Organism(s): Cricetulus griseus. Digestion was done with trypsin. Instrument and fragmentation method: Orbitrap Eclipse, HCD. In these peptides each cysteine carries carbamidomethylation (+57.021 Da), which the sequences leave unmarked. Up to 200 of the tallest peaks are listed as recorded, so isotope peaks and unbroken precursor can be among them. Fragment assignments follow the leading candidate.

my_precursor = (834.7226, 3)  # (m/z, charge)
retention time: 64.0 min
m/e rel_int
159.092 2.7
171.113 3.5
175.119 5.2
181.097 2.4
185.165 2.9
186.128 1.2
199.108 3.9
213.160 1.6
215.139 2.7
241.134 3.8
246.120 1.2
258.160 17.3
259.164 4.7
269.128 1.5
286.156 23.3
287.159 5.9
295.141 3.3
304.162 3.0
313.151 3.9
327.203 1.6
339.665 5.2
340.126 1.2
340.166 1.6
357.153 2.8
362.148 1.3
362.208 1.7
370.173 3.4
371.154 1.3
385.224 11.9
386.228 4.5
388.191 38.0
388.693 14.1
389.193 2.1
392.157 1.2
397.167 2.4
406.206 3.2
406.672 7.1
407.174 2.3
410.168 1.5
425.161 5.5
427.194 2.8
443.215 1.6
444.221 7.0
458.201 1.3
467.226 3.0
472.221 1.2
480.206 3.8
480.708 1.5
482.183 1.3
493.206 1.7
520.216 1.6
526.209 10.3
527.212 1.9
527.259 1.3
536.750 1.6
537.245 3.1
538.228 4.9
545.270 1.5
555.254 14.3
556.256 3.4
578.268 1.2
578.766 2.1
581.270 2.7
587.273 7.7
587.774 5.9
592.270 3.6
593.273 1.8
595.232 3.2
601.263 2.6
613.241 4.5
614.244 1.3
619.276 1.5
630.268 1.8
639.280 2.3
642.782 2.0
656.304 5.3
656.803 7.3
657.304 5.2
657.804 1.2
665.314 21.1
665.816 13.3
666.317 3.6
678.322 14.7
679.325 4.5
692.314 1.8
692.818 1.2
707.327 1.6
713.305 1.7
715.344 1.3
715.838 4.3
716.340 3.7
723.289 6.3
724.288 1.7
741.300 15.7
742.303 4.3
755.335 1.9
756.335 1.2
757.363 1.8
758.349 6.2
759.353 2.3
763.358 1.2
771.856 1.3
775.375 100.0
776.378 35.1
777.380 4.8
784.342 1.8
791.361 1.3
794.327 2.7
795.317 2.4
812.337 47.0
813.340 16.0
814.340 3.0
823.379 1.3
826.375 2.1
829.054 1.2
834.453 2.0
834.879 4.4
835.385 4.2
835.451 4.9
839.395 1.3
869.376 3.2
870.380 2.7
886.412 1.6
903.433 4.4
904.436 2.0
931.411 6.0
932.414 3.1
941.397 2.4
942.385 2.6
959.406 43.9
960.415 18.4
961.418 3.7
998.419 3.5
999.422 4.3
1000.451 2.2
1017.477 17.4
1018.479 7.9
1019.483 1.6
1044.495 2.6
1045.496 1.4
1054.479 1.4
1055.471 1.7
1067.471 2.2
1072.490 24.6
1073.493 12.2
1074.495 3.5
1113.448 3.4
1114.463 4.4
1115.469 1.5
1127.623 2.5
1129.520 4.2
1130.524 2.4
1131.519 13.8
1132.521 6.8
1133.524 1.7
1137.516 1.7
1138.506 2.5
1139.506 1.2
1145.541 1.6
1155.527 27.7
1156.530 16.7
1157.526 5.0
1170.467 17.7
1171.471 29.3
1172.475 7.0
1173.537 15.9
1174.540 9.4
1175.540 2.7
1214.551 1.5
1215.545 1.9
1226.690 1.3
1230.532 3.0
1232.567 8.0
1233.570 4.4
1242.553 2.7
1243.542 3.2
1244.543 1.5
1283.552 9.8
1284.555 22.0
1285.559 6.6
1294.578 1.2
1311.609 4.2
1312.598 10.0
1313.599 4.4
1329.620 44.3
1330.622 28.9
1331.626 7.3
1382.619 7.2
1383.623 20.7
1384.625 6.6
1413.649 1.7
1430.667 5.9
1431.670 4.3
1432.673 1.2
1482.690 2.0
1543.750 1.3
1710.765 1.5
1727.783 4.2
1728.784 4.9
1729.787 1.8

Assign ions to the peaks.
y1 175.12 | y2 304.16 | y3 467.23 | y4 581.27 | y5 678.32 | y5²⁺ 339.67 | y6 775.38 | y6²⁺ 388.19 | y7 903.43 | y9 1017.48 | y10 1131.52 | y11 1232.57 | y12 1329.62 | y12²⁺ 665.31 | y13 1430.67 | y13²⁺ 715.84 | y14 1543.75 | b3 425.16 | b4 526.21 | b5 613.24 | b6 741.30 | b6²⁺ 371.15 | b7 812.34 | b7²⁺ 406.67 | b8 959.41 | b8²⁺ 480.21 | b9 1072.49 | b9²⁺ 536.75 | b10 1173.54 | b10²⁺ 587.27 | b14²⁺ 771.86 | b16 1727.78 | y6-H2O 757.36 | y6-NH3 758.35 | y7-NH3 886.41 | y7-H2O²⁺ 443.22 | y8-NH3²⁺ 472.22 | y9-NH3 1000.45 | y11-H2O 1214.55 | y11-NH3 1215.55 | y12-H2O 1311.61 | y12-NH3 1312.60 | y12-H2O²⁺ 656.30 | y12-NH3²⁺ 656.80 | y13-NH3 1413.65 | y13-NH3²⁺ 707.33 | b5-H2O 595.23 | b6-H2O 723.29 | b6-H2O²⁺ 362.15 | b7-H2O 794.33 | b7-NH3 795.32 | b8-H2O 941.40 | b8-NH3 942.39 | b9-H2O 1054.48 | b9-NH3 1055.47 | b10-H2O 1155.53 | b10-H2O²⁺ 578.27 | b15-H2O²⁺ 791.36 | b16-NH3 1710.77 | a3 397.17 | a6 713.31 | a7 784.34 | a8 931.41 | a9 1044.50 | a10 1145.54 | precursor-NH3³⁺ 829.05 | int(TP-CO) 171.11 | int(TP-H2O) 181.10 | int(TP) 199.11 | int(LT) 215.14 | int(PTN-H2O) 295.14 | int(PTN) 313.15 | int(NGGQ) 357.15 | int(FLT) 362.21 | int(PTNG) 370.17 | int(PTNGG) 427.19 | int(PTNGGQ) 555.25 | int(PPNYE) 601.26 | y5²⁺ M+1 340.17 | y6²⁺ M+1 388.69 | y6²⁺ M+2 389.19 | b7²⁺ M+1 407.17 | b8²⁺ M+1 480.71 | b4 M+1 527.21 | int(PTNGGQ) M+1 556.26 | b10²⁺ M+1 587.77 | b5 M+1 614.24 | y12-NH3²⁺ M+1 657.30 | y12-NH3²⁺ M+2 657.80 | y12²⁺ M+1 665.82 | y12²⁺ M+2 666.32 | y5 M+1 679.33 | y13²⁺ M+1 716.34 | b6-H2O M+1 724.29 | b6 M+1 742.30 | y6-NH3 M+1 759.35 | y6 M+1 776.38 | y6 M+2 777.38 | b7 M+1 813.34 | b7 M+2 814.34 | y7 M+1 904.44 | a8 M+1 932.41 | b8 M+1 960.42 | b8 M+2 961.42 | y9 M+1 1018.48 | y9 M+2 1019.48 | a9 M+1 1045.50 | b9 M+1 1073.49 | b9 M+2 1074.50 | y10 M+1 1132.52 | y10 M+2 1133.52 | b10-H2O M+1 1156.53 | b10-H2O M+2 1157.53 | b10 M+1 1174.54 | b10 M+2 1175.54 | y11 M+1 1233.57 | y12-NH3 M+1 1313.60 | y12 M+1 1330.62 | y12 M+2 1331.63 | y13 M+1 1431.67 | y13 M+2 1432.67 | b16 M+1 1728.78 | b16 M+2 1729.79

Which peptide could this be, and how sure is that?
{"[+42.0106]-MNHTSQAFLTPTNGGQPPNYER": "very strong, 99%"}